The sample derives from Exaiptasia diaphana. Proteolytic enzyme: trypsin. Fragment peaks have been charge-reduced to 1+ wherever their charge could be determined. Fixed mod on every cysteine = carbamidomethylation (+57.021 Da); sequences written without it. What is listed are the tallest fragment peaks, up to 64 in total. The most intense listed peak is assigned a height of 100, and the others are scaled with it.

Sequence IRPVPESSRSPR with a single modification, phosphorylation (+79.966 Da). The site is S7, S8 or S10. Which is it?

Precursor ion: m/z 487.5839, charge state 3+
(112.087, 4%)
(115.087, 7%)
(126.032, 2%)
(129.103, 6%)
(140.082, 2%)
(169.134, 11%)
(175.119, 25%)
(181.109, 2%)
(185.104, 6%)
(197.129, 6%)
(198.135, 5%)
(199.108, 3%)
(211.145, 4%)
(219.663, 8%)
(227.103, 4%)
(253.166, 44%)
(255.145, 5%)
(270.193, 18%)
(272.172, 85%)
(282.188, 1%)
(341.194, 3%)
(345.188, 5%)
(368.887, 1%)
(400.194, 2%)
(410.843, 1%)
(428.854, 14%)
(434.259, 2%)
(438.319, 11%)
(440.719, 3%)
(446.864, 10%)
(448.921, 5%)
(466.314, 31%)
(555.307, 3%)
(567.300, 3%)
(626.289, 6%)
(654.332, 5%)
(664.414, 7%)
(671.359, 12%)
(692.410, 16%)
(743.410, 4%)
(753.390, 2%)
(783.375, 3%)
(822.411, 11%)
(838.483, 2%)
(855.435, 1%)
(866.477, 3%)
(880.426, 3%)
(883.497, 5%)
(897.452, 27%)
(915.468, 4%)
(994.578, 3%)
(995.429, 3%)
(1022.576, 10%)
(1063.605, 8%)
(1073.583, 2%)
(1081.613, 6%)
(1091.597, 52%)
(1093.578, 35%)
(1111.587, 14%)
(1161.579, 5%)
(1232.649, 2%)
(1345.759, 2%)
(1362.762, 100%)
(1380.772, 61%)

The residue carrying it is S10: IRPVPESSRS[+79.9663]PR. The observation of b8 at 866.477 and b9 at 1022.576 is consistent with S10 and inconsistent with S8. b8 at 866.477 and b9 at 1022.576 can be explained by S10 but not by S7.

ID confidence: confident
Fragment annotation: 175.119 is y1, 272.172 is y2, 995.429 is y8, 270.193 is b2, 466.314 is b4, 282.188 is b5++, 692.410 is b6, 866.477 is b8, 1022.576 is b9, 255.145 is y2-NH3, 341.194 is y3-H3PO4, 671.359 is y6-H3PO4, 897.452 is y8-H3PO4, 1093.578 is y10-H3PO4, 253.166 is b2-NH3, 1091.597 is b10-H3PO4, 438.319 is a4, 664.414 is a6, 838.483 is a8, 994.578 is a9, 169.134 is int(PV-CO), 197.129 is int(PV), 199.108 is int(PE-CO), 227.103 is int(PE), 112.087 is imm R-NH3